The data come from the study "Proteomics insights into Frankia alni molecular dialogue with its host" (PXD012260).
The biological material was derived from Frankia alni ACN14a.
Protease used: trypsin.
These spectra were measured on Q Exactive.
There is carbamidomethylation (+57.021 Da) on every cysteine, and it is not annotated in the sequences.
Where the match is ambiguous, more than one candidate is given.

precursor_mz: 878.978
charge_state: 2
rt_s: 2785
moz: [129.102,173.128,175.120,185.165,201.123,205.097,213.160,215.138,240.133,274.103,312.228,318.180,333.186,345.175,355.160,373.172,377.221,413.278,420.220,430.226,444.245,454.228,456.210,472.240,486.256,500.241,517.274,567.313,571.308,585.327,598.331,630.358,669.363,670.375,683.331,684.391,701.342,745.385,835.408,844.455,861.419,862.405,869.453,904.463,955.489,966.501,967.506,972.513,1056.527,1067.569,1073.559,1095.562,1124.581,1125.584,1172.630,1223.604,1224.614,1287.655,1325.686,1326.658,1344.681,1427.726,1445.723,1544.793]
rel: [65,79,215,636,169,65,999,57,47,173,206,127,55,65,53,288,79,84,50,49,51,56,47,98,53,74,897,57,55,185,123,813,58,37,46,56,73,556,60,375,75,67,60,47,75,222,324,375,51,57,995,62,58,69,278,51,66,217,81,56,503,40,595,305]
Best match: IVVTGDVTQVDLPSGTR
ID confidence: 99%
Calculated monoisotopic mass: 1755.9367 Da
Organism: Frankia alni
Precursor neutral mass: 1755.941 Da
Order taken from the database: I1-V2, G15-T16
Explained peaks:
mz,ion
175.120,y1
333.186,y3
420.220,y4
517.274,y5
630.358,y6
745.385,y7
844.455,y8
972.513,y9
1073.559,y10
1172.630,y11
1287.655,y12
1344.681,y13
1445.723,y14
1544.793,y15
213.160,b2
312.228,b3
413.278,b4
585.327,b6
684.391,b7
955.489,y9-NH3
1056.527,y10-NH3
1326.658,y13-H2O
1427.726,y14-H2O
567.313,b6-H2O
185.165,a2
173.128,int. VT-CO
201.123,int. VT
274.103,int. TGD
373.172,int. VTGD